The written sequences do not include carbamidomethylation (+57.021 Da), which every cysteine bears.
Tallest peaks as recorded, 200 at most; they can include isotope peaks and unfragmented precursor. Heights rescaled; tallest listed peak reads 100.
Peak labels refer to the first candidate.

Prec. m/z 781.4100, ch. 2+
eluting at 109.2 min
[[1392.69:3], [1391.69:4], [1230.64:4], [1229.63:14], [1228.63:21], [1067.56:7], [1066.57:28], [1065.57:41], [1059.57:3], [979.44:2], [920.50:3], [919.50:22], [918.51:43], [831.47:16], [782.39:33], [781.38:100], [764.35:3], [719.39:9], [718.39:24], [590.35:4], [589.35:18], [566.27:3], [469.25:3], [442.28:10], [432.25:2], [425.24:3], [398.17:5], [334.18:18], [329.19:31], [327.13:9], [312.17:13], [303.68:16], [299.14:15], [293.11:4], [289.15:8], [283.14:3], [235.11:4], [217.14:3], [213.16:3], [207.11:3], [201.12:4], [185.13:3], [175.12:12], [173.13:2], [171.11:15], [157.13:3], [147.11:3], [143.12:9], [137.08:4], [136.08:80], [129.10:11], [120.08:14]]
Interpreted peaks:
- 120.08: immonium F
- 136.08: immonium Y
- 137.08: immonium Y+i
- 143.12: a2
- 171.11: b2
- 173.13: internal SI-28
- 175.12: y1
- 201.12: internal SI
- 207.11: internal AY-28
- 235.11: internal AY
- 299.14: internal YY-28
- 312.17: y3-17
- 327.13: internal YY
- 329.19: y3
- 334.18: b3
- 398.17: internal AYY
- 442.28: y4
- 589.35: y5
- 590.35: y5+i
- 718.39: y6
- 719.39: y6+i
- 831.47: y7
- 918.51: y8
- 919.50: y8+i
- 920.50: y8+2i
- 1065.57: y9
- 1066.57: y9+i
- 1228.63: y10
- 1229.63: y10+i
- 1230.64: y10+2i
- 1391.69: y11
- 1392.69: y11+i
ID: VAYYFSIEFLPGR
ID confidence: 0.99
Other candidates: nothing close
Formula: C77H108N16O19
Calculated monoisotopic mass: 1560.7977 Da
Error: +5.0 ppm
Share of listed intensity explained: 70%
Backbone bonds with an ion: 10 of 12
Protein: Alpha-1,4 glucan phosphorylase (IGS65_001035, A0AAX1K3M9)
Position in protein: 62-74
Observed mass: 1560.805 Da
Order not shown by the fragments: V1-A2, P11-G12

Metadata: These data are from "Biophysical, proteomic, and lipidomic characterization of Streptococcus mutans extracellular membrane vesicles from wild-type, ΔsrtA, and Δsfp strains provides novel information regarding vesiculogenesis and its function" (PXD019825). The sample was obtained from Streptococcus mutans serotype C. Sample details: material: cytoplasmic membrane; medium: Terleckyj defined medium; genotype: wild type. Proteins were cut into peptides with trypsin. Spectra from Q Exactive HF.